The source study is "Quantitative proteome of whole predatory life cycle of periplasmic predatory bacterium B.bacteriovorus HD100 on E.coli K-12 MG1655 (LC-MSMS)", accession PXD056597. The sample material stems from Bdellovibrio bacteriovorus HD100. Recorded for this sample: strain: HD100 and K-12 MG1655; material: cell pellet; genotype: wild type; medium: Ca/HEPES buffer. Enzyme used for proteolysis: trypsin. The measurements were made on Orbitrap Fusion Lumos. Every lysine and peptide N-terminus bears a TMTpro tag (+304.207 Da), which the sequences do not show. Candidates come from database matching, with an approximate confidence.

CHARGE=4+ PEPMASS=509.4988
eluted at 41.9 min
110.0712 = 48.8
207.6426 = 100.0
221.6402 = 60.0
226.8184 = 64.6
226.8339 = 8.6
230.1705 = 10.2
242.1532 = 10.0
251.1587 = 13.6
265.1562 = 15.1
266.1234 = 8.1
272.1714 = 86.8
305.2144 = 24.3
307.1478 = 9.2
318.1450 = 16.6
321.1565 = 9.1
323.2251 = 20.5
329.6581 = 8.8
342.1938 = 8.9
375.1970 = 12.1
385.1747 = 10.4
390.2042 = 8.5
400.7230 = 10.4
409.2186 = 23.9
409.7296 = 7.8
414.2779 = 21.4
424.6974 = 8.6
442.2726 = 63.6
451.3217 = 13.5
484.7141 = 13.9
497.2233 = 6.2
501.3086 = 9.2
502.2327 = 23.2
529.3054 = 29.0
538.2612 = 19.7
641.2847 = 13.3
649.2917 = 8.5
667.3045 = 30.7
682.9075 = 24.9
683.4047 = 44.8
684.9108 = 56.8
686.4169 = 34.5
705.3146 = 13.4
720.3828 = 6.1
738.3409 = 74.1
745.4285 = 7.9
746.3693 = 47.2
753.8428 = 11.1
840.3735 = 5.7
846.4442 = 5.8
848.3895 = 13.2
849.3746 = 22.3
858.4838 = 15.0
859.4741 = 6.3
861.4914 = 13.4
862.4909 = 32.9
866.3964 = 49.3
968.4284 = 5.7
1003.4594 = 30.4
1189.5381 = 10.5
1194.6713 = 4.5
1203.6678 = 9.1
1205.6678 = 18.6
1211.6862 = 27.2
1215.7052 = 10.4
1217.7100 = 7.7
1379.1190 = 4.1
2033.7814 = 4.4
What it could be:
1. HSPGYWHQAEEAYR (almost certain)
Mods: only the fixed ones | Molecular formula: C86[13C]7H128N24[15N]2O26 | Monoisotopic mass: 2033.9669 Da | Intensity explained: 46% | Bond coverage: 11 of 13 | Organism: Bdellovibrio bacteriovorus | Precursor neutral mass: 2033.966 Da
Assigned peaks:
738.3409 → y6
442.2726 → b1
221.6402 → b1++
866.3964 → y7
110.0712 → H immonium
667.3045 → y5
1003.4594 → y8
529.3054 → b2
305.2144 → intact tag
409.2186 → y3
502.2327 → y8++
849.3746 → y7-NH3
414.2779 → a1
538.2612 → y4
318.1450 → PGY internal
265.1562 → b2++
705.3146 → y11++
641.2847 → PGYWH internal
848.3895 → y7-H2O
753.8428 → y12++
1189.5381 → y9
501.3086 → a2
321.1565 → y2-NH3
342.1938 → b4++
424.6974 → y7-H2O++
649.2917 → y5-H2O
266.1234 → HQ internal
846.4442 → b5